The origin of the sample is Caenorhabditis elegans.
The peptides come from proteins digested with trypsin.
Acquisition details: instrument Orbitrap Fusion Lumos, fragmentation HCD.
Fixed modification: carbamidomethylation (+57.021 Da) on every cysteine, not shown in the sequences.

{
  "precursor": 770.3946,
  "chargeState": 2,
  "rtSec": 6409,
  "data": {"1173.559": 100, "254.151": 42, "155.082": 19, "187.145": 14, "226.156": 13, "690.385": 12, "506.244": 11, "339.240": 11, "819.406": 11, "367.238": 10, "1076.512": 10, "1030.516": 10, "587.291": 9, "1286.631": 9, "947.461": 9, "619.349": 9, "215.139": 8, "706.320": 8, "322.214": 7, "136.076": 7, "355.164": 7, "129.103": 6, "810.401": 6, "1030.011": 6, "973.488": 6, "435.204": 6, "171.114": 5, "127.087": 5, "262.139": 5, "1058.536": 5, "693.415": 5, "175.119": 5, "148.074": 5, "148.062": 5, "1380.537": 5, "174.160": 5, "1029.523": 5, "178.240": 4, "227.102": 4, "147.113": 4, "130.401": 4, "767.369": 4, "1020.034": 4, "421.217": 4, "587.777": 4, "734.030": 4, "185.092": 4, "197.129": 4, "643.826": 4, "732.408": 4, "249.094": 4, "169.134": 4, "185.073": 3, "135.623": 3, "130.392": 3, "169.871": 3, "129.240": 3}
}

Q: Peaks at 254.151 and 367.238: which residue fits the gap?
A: The step is 113.087; leucine or isoleucine (L/I) has residue mass 113.084 and matches it.

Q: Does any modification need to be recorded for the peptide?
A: Nope.

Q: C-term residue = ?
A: Lysine, symbol K.

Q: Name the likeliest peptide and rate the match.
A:
1. GPVLPEQLAEAAGCK, probability 0.99

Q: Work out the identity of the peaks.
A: 1173.559 -> y11 | 254.151 -> b3 | 155.082 -> b2 | 226.156 -> a3 | 506.244 -> y5 | 339.240 -> a4 | 819.406 -> y8 | 367.238 -> b4 | 1076.512 -> y10 | 587.291 -> y11++ | 1286.631 -> y12 | 947.461 -> y9 | 706.320 -> y7 | 355.164 -> int. PEQ | 129.103 -> y1-H2O | 435.204 -> y4 | 127.087 -> a2 | 227.102 -> int. PE | 147.113 -> y1 | 197.129 -> int. PV | 643.826 -> y12++ | 169.134 -> int. PV-CO

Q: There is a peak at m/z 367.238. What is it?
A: The ion at m/z 367.238 is b4, corresponding to the first 4 residues (GPVL), charge 1+.